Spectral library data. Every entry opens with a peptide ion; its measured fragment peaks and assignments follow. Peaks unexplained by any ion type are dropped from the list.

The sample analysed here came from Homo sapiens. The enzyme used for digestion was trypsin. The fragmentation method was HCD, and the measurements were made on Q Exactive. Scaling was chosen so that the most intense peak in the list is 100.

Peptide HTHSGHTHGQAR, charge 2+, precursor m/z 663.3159
101.07/13 "immonium Q"
110.07/100 "immonium H"
175.12/28 "y_1"
211.12/9 "a_2"
221.10/5 "b_2-H2O"
239.11/47 "b_2"
282.12/5 "HSG internal"
431.24/4 "y_4"
463.20/5 "b_4"
475.73/4 "y_9++"
502.21/4 "b_5-H2O"
544.26/21 "y_10++"
568.29/4 "y_5"
594.78/12 "y_11++"
654.31/37 "parent-H2O++"
669.33/9 "y_6"
806.39/4 "y_7"
863.41/12 "y_8"
950.46/30 "y_9"
1087.52/26 "y_10"
Posterior probability: 99%

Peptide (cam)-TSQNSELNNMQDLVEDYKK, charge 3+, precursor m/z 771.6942
101.07/42 "immonium Q"
102.06/18 "immonium E"
104.05/18 "immonium M"
129.10/100 "y_1-H2O"
130.09/20 "y_1-NH3"
131.08/81 "a_1"
136.08/33 "immonium Y"
147.11/35 "y_1"
159.08/13 "b_1"
218.11/20 "a_2"
228.10/15 "b_2-H2O"
246.11/23 "b_2"
275.21/14 "y_2"
438.27/19 "y_3"
488.21/11 "b_4"
553.30/9 "y_4"
682.34/25 "y_5"
704.28/14 "b_6"
781.41/20 "y_6"
894.50/18 "y_7"
970.45/6 "y_16++"
970.95/10 "y_16++ M+1"
1009.52/28 "y_8"
1025.98/9 "y_17-NH3++"
1120.55/10 "y_9-NH3"
1137.58/26 "y_9"
1268.61/10 "y_10"
1496.69/9 "y_12"
Posterior probability: 90%

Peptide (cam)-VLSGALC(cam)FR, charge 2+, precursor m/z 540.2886
120.08/7 "immonium F"
129.10/100 "a_1"
133.04/1 "immonium C(cam)"
158.09/2 "y_1-NH3"
173.13/1 "LS-CO internal"
175.12/6 "y_1"
201.12/2 "LS internal"
216.10/2 "SGA internal"
242.19/47 "a_2"
270.18/7 "b_2"
305.16/1 "y_2-NH3"
322.19/2 "y_2"
357.21/1 "b_3"
465.19/2 "y_3-NH3"
482.22/2 "y_3"
595.30/3 "y_4"
666.34/2 "y_5"
723.36/9 "y_6"
793.37/1 "y_7-NH3"
810.39/51 "y_7"
923.48/12 "y_8"
Posterior probability: 90%

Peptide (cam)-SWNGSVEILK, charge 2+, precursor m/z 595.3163
102.06/1 "immonium E"
117.07/24 "a_1"
129.10/12 "y_1-H2O"
130.09/8 "y_1-NH3"
147.11/15 "y_1"
159.09/26 "immonium W"
159.11/1 "SV-CO internal"
172.07/100 "NG internal"
187.11/1 "SV internal"
201.12/2 "VE-CO internal"
215.14/1 "EI-CO internal"
226.12/2 "GSV-H2O internal"
229.12/4 "VE internal"
241.09/4 "NGS-H2O internal"
242.19/4 "y_2-H2O"
243.13/1 "EI internal"
244.13/1 "GSV internal"
259.10/2 "NGS internal"
260.20/13 "y_2"
301.13/2 "WN internal"
303.15/42 "a_2"
313.13/3 "b_2-H2O"
316.15/1 "SVE internal"
331.14/10 "b_2"
342.20/1 "VEI internal"
358.17/1 "NGSV internal"
373.17/5 "GSVE internal"
373.28/9 "y_3"
445.18/3 "b_3"
484.31/1 "y_4-H2O"
502.32/6 "y_4"
601.39/3 "y_5"
670.30/1 "b_6-H2O"
688.43/4 "y_6"
745.45/18 "y_7"
817.34/1 "b_7"
841.48/1 "y_8-H2O"
842.46/9 "y_8-NH3"
859.49/42 "y_8"
1028.54/1 "y_9-NH3"
1045.57/4 "y_9"
Posterior probability: 85%

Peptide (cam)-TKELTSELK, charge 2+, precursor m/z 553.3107
102.06/12 "immonium E"
129.10/100 "y_1-H2O"
130.09/21 "y_1-NH3"
131.08/29 "a_1"
147.11/32 "y_1"
159.08/4 "b_1"
242.19/5 "y_2-H2O"
260.20/22 "y_2"
269.16/6 "b_2-H2O"
287.17/17 "b_2"
398.20/3 "b_3-H2O"
416.21/8 "b_3"
474.27/4 "y_8++"
476.28/6 "y_4"
544.30/3 "parent-H2O++"
577.32/10 "y_5"
690.41/14 "y_6"
801.43/6 "y_7-H2O"
819.45/47 "y_7"
846.42/3 "b_7"
947.54/6 "y_8"
Posterior probability: 85%